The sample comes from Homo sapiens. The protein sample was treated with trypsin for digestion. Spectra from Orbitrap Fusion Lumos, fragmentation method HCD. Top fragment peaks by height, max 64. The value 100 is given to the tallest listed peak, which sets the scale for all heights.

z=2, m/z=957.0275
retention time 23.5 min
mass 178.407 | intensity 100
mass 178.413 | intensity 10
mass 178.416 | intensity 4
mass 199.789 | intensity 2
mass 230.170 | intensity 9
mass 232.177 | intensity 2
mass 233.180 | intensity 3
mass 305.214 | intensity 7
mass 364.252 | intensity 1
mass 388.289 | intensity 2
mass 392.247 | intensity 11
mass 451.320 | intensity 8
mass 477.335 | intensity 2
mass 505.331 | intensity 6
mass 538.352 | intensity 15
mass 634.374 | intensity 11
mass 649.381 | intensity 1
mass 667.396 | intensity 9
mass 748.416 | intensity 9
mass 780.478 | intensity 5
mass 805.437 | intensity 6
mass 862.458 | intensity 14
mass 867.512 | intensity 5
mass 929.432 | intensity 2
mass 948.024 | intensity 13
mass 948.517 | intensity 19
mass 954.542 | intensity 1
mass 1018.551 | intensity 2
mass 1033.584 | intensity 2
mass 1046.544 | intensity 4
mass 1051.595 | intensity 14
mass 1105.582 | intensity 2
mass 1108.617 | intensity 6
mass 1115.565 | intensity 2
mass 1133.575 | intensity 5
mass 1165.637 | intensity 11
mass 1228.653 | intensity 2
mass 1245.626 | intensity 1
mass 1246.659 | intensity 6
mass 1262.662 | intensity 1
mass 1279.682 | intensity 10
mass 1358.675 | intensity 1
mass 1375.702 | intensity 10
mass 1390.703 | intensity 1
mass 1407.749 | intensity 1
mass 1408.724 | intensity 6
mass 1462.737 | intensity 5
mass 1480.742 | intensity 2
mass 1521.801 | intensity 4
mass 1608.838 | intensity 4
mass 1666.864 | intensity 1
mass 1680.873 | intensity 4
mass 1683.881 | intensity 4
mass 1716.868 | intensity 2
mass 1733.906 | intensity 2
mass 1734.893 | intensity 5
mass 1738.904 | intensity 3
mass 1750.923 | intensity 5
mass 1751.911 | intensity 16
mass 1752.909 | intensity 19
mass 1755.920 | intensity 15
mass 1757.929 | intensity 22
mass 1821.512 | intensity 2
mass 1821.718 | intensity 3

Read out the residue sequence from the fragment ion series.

Since the precursor at m/z 957.0275 has charge 2+, its neutral mass is 1912.040 Da.

y series, read from the C-terminus, starting from water plus a proton (19.018):
y1 451.320: +432.302 = K(+304.21)
y2 538.352: +87.032 = S
y3 667.396: +129.044 = E
y4 780.478: +113.082 = L/I
y5 867.512: +87.034 = S
y6 954.542: +87.030 = S
y7 1051.595: +97.053 = P
y8 1108.617: +57.022 = G
y9 1165.637: +57.020 = G
y10 1279.682: +114.045 = N
y11 1408.724: +129.042 = E
y12 1521.801: +113.077 = L/I
Spacing between the final y ion and MH+: 391.25 = S with the terminal +304.21

For the b series, read from the N-terminus and start from a proton (1.007):
b1 392.247: +391.240 = S with the terminal +304.21
b2 505.331: +113.084 = L/I
b3 634.374: +129.043 = E
b4 748.416: +114.042 = N
b5 805.437: +57.021 = G
b6 862.458: +57.021 = G
b8 1046.544: +184.086 = a gap that could be P + S
b9 1133.575: +87.031 = S
b10 1246.659: +113.084 = L/I
b11 1375.702: +129.043 = E
b12 1462.737: +87.035 = S
Remaining mass between the last b ion and MH+ - H2O: 432.30 = K(+304.21)

We match the spectrum to (+304.21)-SLENGGPSSLESK(+304.21), calculated mass 1912.040 Da. The masses do not tell L from I, so that choice is not read from the ladders.

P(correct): 99%
Matched peaks:
- whole tag, 305.214
- a1, 364.252
- b1, 392.247
- y1, 451.320
- a2, 477.335
- b2, 505.331
- y2, 538.352
- b3, 634.374
- y3-H2O, 649.381
- y3, 667.396
- b4, 748.416
- y4, 780.478
- b5, 805.437
- b6, 862.458
- y5, 867.512
- parent-H2O^2+, 948.024
- parent-NH3^2+, 948.517
- y6, 954.542
- a8, 1018.551
- y7-H2O, 1033.584
- b8, 1046.544
- y7, 1051.595
- a9, 1105.582
- y8, 1108.617
- b9-H2O, 1115.565
- b9, 1133.575
- y9, 1165.637
- b10-H2O, 1228.653
- b10, 1246.659
- y10-NH3, 1262.662
- y10, 1279.682
- b11-NH3, 1358.675
- b11, 1375.702
- y11-H2O, 1390.703
- y11, 1408.724
- b12, 1462.737
- y12, 1521.801